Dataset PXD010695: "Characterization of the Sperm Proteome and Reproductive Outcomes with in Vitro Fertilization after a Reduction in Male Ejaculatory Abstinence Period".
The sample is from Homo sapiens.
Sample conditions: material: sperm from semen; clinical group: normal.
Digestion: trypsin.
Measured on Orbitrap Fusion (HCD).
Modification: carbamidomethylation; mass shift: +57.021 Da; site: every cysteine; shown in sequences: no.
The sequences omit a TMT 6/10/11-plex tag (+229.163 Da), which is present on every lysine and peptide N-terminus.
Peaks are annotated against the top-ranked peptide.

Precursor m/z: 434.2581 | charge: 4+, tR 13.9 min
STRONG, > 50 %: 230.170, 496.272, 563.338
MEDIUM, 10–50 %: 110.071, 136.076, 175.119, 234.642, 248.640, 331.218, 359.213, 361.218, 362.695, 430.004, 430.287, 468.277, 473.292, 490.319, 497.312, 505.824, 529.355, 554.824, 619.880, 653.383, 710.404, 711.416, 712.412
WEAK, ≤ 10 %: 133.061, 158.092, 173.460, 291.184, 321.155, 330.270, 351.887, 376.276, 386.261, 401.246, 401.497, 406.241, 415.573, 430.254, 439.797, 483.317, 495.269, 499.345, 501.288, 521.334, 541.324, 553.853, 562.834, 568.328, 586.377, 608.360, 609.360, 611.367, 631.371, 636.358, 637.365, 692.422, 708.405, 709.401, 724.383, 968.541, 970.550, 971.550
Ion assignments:
* 110.071 = immonium H
* 133.061 = y1
* 136.076 = immonium Y
* 230.170 = cleaved tag
* 248.640 = b2 2+
* 331.218 = a1
* 359.213 = b1
* 361.218 = b5 3+
* 362.695 = b4 2+
* 415.573 = b6 3+
* 430.004 = precursor-NH3 4+
* 430.254 = precursor-NH3 4+ isotope
* 468.277 = a2
* 473.292 = y2-NH3
* 490.319 = y2
* 496.272 = b2
* 497.312 = y4-NH3 2+
* 505.824 = y4 2+
* 541.324 = b5 2+
* 554.824 = y5-NH3 2+
* 563.338 = y5 2+
* 586.377 = int IDK
* 609.360 = b3
* 611.367 = y6-NH3 2+
* 619.880 = y6 2+
* 636.358 = y3-NH3
* 653.383 = y3
* 724.383 = b4
Peptide: EHIDKYKN (near certain)
Modified residues: only the fixed ones; Molecular formula: C70[13C]12H131N16[15N]3O21; Monoisotopic mass: 1733.0081 Da; Cleavages seen: 7 of 7; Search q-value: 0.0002; Protein: Medium-chain specific acyl-CoA dehydrogenase, mitochondrial (ACADM, P11310); Residues: 414-421; Precursor neutral mass: 1733.003 Da